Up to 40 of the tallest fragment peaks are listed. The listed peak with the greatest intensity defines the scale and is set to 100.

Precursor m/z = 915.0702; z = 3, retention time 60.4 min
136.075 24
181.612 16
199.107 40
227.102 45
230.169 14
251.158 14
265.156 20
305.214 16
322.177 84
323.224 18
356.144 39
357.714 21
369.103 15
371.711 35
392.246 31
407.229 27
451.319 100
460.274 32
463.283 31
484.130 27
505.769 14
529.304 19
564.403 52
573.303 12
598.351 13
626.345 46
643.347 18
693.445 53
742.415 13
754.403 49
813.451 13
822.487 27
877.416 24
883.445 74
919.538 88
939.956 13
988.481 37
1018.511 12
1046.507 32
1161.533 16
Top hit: (+304.21)-SAYQEYDS(+79.97)DS(+79.97)DVPEELK(+304.21) - very high
Modified residues: a TMTpro tag on the N-terminus, phosphorylation on S8, phosphorylation on S10 and a TMTpro tag on K17
Precursor mass error: +1.5 ppm
Share of listed intensity explained: 64%
Backbone bonds with an ion: 12 of 16
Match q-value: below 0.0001
Protein: Syndetin (VPS50, Q96JG6)
Taxon: Homo sapiens
Precursor neutral mass: 2742.189 Da
Residues whose order the peaks leave open: S8-V12
Fragment matches:
m/z 136.075: imm Y
m/z 199.107: PE-CO internal
m/z 227.102: PE internal
m/z 305.214: intact tag
m/z 356.144: PEE internal
m/z 392.246: b1
m/z 451.319: y1
m/z 460.274: y5^2+
m/z 463.283: b2
m/z 564.403: y2
m/z 598.351: a3
m/z 626.345: b3
m/z 693.445: y3
m/z 754.403: b4
m/z 822.487: y4
m/z 883.445: b5
m/z 919.538: y5
m/z 1018.511: a6
m/z 1046.507: b6
m/z 1161.533: b7

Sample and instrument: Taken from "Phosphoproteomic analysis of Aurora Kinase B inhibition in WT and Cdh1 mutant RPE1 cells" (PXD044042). Material from Homo sapiens was analysed. Recorded for this sample: strain: RPE1; material: cells; tmt mix: wild type and Cdh1 mutant, barasertib and untreated. Digestion: trypsin. How were the spectra acquired? On Orbitrap Eclipse, using HCD.